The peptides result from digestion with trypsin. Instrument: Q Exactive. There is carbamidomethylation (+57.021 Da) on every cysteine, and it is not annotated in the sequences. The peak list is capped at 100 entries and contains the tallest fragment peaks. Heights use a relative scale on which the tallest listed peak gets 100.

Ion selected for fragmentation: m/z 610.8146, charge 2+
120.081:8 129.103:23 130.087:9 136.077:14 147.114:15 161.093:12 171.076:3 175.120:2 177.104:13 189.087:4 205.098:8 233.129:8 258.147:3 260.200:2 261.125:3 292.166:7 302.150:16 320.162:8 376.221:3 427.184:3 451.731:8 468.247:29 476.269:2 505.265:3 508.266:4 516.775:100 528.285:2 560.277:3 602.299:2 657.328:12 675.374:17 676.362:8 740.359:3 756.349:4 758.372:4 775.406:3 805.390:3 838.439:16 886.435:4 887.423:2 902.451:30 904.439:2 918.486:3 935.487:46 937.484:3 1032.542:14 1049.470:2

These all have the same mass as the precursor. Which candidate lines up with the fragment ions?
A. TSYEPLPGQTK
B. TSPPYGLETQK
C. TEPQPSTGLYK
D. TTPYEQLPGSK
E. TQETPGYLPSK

B fits best. b and y ion matches: 6 for A, 10 for B, 2 for C, 2 for D and 2 for E.

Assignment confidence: secure, 99%
Annotation:
y1 +K: 147.114
y3 +TQ: 376.221
y4 +E: 505.265
y6 +GL: 675.374
y7 +Y: 838.439
y8 +P: 935.487
y8(2+): 468.247
y9 +P: 1032.542
y9(2+): 516.775
b2 +TS: 189.087
y1-H2O: 129.103
y1-NH3: 130.087
y9-NH3(2+): 508.266
b2-H2O: 171.076
a2: 161.093
a3: 258.147
p-NH3(2+): 602.299
int(PY-CO): 233.129
int(PY): 261.125
int(PPYGL): 528.285
int(PYGLE): 560.277
int(PPYGLE): 657.328
Y immonium: 136.077